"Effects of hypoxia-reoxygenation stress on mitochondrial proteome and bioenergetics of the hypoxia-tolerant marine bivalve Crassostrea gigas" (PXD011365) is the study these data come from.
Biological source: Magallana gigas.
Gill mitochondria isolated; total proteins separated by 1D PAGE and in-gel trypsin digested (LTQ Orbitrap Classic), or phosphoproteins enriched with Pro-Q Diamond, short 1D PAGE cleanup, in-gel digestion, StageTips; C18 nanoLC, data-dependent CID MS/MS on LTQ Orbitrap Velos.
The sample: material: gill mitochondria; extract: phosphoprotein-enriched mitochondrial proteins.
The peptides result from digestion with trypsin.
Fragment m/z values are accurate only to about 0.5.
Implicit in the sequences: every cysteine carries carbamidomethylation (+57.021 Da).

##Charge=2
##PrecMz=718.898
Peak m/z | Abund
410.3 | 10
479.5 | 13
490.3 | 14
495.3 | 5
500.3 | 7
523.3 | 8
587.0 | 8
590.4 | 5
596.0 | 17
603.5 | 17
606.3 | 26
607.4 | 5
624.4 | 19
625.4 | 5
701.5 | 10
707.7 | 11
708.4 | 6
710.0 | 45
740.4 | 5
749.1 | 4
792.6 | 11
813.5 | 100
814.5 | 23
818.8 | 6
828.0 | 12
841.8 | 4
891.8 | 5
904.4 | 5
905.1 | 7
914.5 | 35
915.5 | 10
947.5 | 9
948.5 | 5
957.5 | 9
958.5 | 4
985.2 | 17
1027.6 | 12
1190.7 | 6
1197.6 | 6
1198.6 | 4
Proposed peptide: VFYLTPLLSNNR [99%]
Theoretical neutral mass: 1435.7823 Da | Explained intensity: 71% | Bond coverage: 6 of 11 | From protein: Beta-arrestin-1 (CGI_10017761, K1QR59) | Protein positions: 279-290 | Species: Magallana gigas | Observed mass: 1435.781 Da
Annotated peaks:
410.3,b3
490.3,y4
495.3,a4
523.3,b4
587.0,y10-H2O++
596.0,y10++
603.5,y5
606.3,b5-H2O
607.4,b5-H2O 13C
624.4,b5
625.4,b5 13C
710.0,precursor-H2O++
813.5,y7
814.5,y7 13C
914.5,y8
915.5,y8 13C
947.5,b8
948.5,b8 13C
1027.6,y9
1190.7,y10